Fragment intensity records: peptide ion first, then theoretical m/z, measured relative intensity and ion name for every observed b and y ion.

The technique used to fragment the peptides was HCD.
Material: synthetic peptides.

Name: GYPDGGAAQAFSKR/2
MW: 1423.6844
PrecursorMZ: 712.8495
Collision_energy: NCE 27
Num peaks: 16
175.12 1 y1
221.09 2 b2
390.25 2 y3
496.77 9 y10 2+
537.31 2 y4
554.28 1 y11 2+
602.81 100 y12 2+
608.35 3 y5
684.34 1 y13 2+
736.41 3 y6
807.45 4 y7
878.48 1 y8
935.51 2 y9
992.53 3 y10
1107.55 3 y11
1204.61 6 y12

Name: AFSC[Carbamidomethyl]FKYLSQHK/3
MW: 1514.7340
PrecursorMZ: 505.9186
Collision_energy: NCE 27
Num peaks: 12
147.11 2 y1
219.11 9 b2
284.17 3 y2
499.26 7 y4
525.79 4 y8 2+
605.81 9 y9 2+
612.35 4 y5
649.32 100 y10 2+
722.86 21 y11 2+
775.41 7 y6
903.50 3 y7
1050.57 2 y8

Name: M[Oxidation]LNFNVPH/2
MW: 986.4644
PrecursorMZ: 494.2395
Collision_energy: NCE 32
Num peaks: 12
156.08 25 y1
253.13 100 y2
261.13 15 b2
352.20 6 y3
375.17 6 b3
466.24 4 y4
522.24 2 b4
613.31 7 y5
636.28 1 b5
727.35 8 y6
735.35 1 b6
840.44 2 y7

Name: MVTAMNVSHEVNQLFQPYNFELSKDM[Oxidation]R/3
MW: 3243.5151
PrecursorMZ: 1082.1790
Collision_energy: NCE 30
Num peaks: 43
175.12 16 y1
231.12 34 b2
322.15 59 y2
332.16 22 b3
403.20 16 b4
437.18 12 y3
534.24 6 b5
550.75 3 b10 2+
578.28 3 y9 2+
600.28 9 b11 2+
648.28 12 b6
652.31 28 y5
657.30 34 b12 2+
659.81 3 y10 2+
708.33 88 y11 2+
721.33 91 b13 2+
747.35 19 b7
765.39 22 y6
772.36 12 y12 2+
777.87 31 b14 2+
845.90 6 y13 2+
851.41 6 b15 2+
894.43 25 y7
902.44 6 y14 2+
915.44 3 b16 2+
971.44 6 b9
1023.49 6 y16 2+
1041.50 16 y8
1073.03 12 y17 2+
1100.49 19 b10
1155.55 19 y9
1199.55 34 b11
1249.59 16 y20 2+
1313.60 28 b12
1318.61 6 y10
1356.15 6 y22 2+
1415.66 100 y11
1441.66 22 b13
1507.71 12 y25 2+
1543.72 6 y12
1554.74 19 b14
1690.79 3 y13
1701.81 6 b15

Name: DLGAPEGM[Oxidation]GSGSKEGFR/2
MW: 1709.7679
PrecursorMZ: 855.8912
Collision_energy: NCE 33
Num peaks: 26
175.12 9 y1
229.12 40 b2
286.14 90 b3
357.18 11 b4
379.21 20 y3
434.22 3 y8 2+
462.73 4 y9 2+
508.25 8 y4
536.25 2 y10 2+
564.76 14 y11 2+
629.28 6 y12 2+
636.35 6 y5
677.81 100 y13 2+
713.33 8 y14 2+
723.38 5 y6
741.84 8 y15 2+
780.40 18 y7
798.38 4 y16 2+
867.43 11 y8
924.45 41 y9
1071.49 4 y10
1128.51 20 y11
1257.55 7 y12
1354.61 39 y13
1425.64 2 y14
1482.66 3 y15